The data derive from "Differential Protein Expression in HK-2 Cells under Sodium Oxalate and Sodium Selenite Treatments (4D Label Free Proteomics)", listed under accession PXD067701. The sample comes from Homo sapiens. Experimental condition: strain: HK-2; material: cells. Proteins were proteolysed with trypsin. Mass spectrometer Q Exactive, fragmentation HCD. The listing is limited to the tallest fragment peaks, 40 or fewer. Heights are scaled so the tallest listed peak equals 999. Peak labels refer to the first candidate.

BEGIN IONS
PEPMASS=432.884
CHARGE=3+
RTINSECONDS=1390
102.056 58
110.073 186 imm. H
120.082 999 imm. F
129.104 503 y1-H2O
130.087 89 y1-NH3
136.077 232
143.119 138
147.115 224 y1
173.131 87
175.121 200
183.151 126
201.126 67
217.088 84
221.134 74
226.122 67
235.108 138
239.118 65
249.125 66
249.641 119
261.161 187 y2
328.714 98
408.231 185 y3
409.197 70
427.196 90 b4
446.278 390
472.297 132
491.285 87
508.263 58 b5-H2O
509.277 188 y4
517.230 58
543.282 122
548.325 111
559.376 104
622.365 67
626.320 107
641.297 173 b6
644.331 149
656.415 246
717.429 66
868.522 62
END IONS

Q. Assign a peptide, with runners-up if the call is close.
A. STHTVDFTFNK - very high, 99%